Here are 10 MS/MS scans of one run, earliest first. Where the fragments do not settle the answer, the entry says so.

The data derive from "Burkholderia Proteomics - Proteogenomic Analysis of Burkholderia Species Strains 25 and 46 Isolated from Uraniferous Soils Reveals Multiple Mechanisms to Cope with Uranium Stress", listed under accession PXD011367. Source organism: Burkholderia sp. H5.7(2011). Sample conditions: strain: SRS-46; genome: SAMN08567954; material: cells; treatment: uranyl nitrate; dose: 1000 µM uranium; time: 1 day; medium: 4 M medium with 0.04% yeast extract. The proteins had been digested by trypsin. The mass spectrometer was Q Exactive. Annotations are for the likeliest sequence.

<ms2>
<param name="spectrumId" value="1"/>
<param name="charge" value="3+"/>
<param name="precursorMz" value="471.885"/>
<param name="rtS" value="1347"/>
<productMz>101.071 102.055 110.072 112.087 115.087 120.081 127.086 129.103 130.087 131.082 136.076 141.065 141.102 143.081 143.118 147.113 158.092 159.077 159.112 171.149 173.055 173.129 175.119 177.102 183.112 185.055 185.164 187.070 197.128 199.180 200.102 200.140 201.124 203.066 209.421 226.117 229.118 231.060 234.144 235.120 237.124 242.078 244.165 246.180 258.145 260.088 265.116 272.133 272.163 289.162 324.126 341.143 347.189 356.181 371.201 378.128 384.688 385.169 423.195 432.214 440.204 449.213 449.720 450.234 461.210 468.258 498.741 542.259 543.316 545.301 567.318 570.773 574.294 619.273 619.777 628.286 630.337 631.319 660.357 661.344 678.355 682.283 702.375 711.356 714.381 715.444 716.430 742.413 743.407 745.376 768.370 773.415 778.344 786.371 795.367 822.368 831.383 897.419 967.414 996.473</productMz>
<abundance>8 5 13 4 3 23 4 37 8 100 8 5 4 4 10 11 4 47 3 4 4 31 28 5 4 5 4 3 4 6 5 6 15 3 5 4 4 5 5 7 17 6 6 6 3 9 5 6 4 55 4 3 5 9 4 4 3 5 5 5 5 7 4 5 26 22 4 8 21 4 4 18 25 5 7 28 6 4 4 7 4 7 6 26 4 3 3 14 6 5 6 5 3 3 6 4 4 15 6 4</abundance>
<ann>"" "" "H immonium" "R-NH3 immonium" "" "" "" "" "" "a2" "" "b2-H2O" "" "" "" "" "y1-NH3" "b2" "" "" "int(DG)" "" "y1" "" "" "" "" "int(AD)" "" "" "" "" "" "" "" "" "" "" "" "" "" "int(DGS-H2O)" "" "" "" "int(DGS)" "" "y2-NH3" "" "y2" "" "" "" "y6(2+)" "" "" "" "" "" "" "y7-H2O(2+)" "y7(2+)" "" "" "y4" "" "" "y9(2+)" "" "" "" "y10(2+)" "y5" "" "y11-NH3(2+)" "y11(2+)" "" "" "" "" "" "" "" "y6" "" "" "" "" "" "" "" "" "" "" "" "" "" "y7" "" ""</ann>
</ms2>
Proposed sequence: SADGSVE(cam)HLGDNR, probability 0.60 / SADGSVEH(cam)LGDNR, probability 0.15
The site of the modification is ambiguous.
Measured neutral mass: 1412.633 Da

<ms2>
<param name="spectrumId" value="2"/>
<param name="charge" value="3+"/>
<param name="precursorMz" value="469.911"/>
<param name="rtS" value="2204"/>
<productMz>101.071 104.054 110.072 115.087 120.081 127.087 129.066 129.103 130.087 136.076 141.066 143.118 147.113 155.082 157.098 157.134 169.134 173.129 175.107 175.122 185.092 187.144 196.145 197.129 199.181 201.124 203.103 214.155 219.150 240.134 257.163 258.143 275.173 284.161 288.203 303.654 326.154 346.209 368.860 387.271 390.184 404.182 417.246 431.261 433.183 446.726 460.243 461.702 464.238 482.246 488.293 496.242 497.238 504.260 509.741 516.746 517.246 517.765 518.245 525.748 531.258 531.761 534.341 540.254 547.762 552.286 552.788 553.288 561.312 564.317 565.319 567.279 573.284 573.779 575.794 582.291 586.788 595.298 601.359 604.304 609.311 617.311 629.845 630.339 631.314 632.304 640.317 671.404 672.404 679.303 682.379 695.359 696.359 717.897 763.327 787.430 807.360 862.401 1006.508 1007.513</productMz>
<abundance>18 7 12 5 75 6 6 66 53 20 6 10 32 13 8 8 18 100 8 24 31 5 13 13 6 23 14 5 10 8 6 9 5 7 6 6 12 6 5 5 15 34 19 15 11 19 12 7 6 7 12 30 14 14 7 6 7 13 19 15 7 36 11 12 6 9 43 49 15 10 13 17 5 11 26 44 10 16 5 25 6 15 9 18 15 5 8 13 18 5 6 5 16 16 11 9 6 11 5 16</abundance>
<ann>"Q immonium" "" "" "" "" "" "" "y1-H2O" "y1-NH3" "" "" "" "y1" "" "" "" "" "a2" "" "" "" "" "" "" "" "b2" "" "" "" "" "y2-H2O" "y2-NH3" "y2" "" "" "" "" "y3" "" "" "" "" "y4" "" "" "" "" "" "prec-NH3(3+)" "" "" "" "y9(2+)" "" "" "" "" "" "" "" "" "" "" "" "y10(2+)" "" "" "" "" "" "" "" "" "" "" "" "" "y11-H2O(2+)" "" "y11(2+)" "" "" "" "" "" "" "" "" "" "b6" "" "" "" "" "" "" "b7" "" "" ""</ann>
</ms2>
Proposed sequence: SLLTPEQIAAAQK with a calcium ion in place of two protons (+37.947 Da); the site is not settled, probability 0.90
Measured neutral mass: 1406.711 Da

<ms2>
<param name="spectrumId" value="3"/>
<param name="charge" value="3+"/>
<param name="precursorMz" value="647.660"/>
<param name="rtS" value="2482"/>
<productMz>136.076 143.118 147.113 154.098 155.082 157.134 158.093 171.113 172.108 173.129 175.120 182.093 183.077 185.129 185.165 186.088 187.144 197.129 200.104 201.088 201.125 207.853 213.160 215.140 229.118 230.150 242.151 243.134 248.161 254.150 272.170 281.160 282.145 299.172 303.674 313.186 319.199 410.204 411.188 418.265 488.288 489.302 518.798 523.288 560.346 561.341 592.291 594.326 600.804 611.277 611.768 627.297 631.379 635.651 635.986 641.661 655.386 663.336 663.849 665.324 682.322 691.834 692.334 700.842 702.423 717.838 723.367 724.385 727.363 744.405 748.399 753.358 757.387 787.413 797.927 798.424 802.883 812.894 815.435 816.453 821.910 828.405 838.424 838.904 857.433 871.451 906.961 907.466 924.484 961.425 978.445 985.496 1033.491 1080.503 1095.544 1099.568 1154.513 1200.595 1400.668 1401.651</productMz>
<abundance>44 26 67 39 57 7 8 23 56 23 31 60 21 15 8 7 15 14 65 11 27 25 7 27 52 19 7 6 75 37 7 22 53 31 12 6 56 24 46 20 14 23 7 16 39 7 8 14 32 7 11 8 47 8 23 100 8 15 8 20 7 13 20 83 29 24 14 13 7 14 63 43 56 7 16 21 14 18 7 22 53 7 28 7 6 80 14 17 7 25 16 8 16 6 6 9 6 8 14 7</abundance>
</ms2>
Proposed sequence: not identified
Measured neutral mass: 1939.958 Da

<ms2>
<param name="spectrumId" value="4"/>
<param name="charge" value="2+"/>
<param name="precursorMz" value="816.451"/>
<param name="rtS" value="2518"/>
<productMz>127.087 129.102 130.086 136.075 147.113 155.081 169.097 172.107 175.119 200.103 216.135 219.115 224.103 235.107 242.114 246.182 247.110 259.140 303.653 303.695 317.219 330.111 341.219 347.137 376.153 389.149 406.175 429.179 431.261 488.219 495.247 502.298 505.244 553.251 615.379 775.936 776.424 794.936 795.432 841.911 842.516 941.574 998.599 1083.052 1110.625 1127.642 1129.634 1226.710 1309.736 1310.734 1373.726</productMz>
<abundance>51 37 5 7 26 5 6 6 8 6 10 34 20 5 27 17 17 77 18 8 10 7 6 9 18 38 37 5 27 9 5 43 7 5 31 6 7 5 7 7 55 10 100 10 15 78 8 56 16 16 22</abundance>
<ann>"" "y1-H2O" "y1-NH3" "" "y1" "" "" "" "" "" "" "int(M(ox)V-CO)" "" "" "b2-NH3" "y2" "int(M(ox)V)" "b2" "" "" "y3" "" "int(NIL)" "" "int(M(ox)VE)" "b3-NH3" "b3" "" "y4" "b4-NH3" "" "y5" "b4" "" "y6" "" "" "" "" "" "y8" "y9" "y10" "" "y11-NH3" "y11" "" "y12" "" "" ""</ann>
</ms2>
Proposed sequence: SK(carb)M(ox)VEGVNILANAVK, probability 0.85
Mods: carbamylation on K2 and oxidation on M3; Measured neutral mass: 1630.887 Da

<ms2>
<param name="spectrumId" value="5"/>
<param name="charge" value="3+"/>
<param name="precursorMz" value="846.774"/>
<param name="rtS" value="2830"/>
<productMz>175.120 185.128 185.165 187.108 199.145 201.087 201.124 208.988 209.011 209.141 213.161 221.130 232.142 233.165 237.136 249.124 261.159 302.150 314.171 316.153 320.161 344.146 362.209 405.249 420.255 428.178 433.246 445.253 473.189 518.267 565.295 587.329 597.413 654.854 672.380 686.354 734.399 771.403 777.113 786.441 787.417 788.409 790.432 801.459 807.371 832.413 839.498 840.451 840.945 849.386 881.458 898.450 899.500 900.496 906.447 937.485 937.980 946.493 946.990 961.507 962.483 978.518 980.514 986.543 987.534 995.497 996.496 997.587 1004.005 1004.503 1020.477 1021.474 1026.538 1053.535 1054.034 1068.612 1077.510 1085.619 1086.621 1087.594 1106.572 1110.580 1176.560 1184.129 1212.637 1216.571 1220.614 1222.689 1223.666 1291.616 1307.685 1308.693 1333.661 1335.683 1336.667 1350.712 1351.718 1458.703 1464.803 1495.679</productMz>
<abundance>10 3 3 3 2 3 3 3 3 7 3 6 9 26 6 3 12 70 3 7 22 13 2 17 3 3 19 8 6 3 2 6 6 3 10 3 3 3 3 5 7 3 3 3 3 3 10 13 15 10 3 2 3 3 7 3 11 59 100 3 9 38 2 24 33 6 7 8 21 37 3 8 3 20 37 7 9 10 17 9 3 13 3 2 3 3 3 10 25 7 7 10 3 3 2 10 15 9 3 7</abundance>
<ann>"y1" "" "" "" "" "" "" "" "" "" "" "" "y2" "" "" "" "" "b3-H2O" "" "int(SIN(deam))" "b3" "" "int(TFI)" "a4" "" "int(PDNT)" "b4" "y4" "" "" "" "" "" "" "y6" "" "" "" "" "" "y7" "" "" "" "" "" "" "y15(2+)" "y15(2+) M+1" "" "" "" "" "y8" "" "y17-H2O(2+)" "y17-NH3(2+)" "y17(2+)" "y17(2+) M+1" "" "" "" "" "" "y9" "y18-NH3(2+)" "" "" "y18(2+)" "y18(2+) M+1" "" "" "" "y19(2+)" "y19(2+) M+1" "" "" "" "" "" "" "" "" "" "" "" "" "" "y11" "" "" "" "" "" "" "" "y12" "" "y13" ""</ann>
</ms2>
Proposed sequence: ATFIVDPDNTIQHVSIN(deam)NLNVGR, probability 0.45 / ATFIVDPDNTIQ(deam)HVSINNLNVGR, probability 0.45
The site of the modification is ambiguous.
Measured neutral mass: 2537.300 Da

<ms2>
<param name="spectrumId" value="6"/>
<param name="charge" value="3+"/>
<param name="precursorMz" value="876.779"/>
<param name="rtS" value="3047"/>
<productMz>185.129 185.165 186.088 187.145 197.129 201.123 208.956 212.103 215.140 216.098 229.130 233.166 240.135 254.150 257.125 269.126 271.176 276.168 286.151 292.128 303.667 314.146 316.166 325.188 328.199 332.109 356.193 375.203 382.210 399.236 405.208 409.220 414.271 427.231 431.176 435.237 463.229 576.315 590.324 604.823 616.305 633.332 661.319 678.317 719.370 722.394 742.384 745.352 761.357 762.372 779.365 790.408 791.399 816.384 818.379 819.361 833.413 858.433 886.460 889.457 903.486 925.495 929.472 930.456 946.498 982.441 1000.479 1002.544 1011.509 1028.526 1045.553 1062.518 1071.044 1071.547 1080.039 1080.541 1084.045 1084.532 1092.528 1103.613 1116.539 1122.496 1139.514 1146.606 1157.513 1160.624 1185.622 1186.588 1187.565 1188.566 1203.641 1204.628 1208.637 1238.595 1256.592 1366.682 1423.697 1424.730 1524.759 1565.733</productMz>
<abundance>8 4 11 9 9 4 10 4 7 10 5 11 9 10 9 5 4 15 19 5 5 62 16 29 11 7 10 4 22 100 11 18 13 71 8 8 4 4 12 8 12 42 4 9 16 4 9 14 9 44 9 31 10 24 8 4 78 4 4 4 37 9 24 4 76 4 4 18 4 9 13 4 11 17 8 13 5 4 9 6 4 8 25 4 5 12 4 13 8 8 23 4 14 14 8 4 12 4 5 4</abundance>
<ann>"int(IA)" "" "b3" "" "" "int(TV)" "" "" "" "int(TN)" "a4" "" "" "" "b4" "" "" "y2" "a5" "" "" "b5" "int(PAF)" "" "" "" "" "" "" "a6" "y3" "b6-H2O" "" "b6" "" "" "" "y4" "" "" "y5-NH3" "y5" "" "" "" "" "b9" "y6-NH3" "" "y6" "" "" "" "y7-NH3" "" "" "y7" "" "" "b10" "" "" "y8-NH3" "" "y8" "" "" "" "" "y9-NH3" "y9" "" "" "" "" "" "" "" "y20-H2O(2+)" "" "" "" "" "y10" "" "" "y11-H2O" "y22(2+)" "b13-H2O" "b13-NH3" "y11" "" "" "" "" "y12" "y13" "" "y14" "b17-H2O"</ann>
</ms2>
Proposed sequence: AGGAGIPAFFTNTGYGTVIAEGK(carb)ETR, probability 0.90
Mods: carbamylation on K23; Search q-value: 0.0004; Measured neutral mass: 2627.315 Da

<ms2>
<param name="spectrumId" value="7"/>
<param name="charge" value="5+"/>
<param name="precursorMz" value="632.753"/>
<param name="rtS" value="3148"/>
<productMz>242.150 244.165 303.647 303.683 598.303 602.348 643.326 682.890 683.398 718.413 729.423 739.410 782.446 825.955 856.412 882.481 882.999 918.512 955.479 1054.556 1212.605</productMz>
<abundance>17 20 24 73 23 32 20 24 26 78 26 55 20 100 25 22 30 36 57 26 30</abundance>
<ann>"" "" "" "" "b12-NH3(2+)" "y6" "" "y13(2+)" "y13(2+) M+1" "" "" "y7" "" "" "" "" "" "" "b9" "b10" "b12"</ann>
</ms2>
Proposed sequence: VSTERAPVDVTGVALAQVAVDVLKHPTVASK at M+2, probability 0.30 / VSTERAPVDVTGVALAQ(deam)VAVDVLKHPTVASK at M+1, probability 0.30
The 1 Da shift has two readings: isotope or deamidation.
Measured neutral mass: 3158.729 Da (M+2 peak)

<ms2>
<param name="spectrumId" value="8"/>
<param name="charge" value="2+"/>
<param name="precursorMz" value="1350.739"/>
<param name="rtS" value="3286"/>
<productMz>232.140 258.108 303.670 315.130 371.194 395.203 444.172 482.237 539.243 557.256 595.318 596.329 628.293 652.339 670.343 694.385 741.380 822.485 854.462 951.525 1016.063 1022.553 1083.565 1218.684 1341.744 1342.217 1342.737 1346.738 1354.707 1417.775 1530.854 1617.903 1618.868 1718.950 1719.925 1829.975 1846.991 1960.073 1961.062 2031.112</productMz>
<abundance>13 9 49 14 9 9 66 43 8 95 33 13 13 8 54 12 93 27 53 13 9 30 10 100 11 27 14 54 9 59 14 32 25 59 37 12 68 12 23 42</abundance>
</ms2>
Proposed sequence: unassigned
Measured neutral mass: 2699.463 Da

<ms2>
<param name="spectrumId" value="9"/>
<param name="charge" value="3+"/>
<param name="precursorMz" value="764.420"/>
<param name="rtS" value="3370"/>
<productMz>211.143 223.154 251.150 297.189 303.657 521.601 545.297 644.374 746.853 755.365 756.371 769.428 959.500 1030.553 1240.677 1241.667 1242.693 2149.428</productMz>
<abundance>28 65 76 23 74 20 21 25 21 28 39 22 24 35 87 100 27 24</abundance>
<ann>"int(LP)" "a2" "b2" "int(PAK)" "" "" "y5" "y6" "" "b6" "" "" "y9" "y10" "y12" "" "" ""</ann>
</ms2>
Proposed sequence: HLFDELPAKPLATVDVLAQ(deam)GR, probability 0.85
Mods: deamidation on Q19; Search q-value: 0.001; Source protein: Phosphoribosylformylglycinamidine synthase (purL, A0ABD6PZG9); Position in protein: 160-180; Measured neutral mass: 2290.238 Da

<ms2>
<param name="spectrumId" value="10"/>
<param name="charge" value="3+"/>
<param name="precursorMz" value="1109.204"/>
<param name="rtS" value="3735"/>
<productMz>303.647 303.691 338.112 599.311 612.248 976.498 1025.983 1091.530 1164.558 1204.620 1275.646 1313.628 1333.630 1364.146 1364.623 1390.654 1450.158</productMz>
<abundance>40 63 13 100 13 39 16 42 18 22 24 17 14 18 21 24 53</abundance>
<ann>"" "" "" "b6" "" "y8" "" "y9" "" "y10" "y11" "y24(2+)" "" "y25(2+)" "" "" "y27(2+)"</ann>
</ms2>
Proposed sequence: LALEGDTGELGEVAIMNLADALDTYIPTPER + a calcium ion in place of two protons (+37.947 Da) (site open), probability 0.40
Measured neutral mass: 3324.590 Da